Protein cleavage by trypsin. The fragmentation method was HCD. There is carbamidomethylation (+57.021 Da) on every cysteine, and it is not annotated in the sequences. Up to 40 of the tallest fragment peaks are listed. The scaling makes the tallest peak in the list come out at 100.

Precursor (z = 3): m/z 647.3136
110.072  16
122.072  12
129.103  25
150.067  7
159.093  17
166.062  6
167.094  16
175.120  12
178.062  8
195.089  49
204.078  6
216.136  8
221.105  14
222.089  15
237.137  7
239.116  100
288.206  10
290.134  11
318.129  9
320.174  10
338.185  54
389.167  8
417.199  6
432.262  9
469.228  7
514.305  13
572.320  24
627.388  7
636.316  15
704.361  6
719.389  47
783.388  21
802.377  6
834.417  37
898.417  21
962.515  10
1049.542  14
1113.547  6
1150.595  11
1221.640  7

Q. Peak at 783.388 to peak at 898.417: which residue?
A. The step is 115.029; aspartate (D) has residue mass 115.027 and matches it.

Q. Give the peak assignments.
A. 110.072 is imm. H; 159.093 is imm. W; 175.120 is y_1; 216.136 is int. SK; 221.105 is b_2-H2O; 237.137 is int. HV; 239.116 is b_2; 288.206 is y_2; 290.134 is int. MW-CO; 318.129 is int. MW; 320.174 is b_3-H2O; 338.185 is b_3; 389.167 is int. MWA; 417.199 is int. VMW; 432.262 is y_4; 469.228 is b_4; 572.320 is y_6-CH4SO; 636.316 is y_6; 719.389 is y_7-CH4SO; 783.388 is y_7; 834.417 is y_8-CH4SO; 898.417 is y_8; 962.515 is y_9-CH4SO; 1049.542 is y_10-CH4SO; 1113.547 is y_10; 1150.595 is y_11-CH4SO; 1221.640 is y_12-CH4SO

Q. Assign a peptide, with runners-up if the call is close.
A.
1) THVMWATSKDFGM[+15.9949]SGLR [0.99]

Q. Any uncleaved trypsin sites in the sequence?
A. 1, after K9.

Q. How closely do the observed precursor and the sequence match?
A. The expected m/z is 647.3100, making the error +5.6 ppm.